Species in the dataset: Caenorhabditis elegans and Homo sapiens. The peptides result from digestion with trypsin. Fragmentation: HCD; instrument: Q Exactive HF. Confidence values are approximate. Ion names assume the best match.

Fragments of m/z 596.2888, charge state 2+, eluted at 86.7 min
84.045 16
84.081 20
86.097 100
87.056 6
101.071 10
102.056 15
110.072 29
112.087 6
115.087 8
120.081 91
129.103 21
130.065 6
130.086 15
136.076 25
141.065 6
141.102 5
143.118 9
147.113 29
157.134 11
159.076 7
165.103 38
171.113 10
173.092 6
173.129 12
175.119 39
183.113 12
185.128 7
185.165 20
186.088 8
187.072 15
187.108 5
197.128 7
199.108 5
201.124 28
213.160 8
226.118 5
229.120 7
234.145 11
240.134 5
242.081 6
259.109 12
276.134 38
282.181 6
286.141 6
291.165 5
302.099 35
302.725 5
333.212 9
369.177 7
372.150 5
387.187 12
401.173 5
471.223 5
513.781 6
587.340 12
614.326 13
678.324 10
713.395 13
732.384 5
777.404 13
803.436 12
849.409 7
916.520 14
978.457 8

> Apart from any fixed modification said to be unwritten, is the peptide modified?
Yes. Present: oxidation on M9.

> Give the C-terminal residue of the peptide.
Arginine, i.e. R.

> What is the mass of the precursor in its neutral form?
1190.563 Da, from (m/z − 1.00728) × 2.

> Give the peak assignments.
84.045 = Q-NH3 immonium, 86.097 = L/I immonium, 101.071 = Q immonium, 112.087 = R-NH3 immonium, 159.076 = a2, 175.119 = y1, 187.072 = b2, 302.099 = b3, 614.326 = y5-CH4SO, 678.324 = y5, 713.395 = y6-CH4SO

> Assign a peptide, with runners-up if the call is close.
ADDIVDQLM(+15.99)R - high

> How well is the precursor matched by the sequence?
Taking 596.2873 as the calculated m/z, the error equals +2.4 ppm.

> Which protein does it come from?
RNA helicase (ddx-46, Q965K2, Caenorhabditis elegans), residues 564 to 573.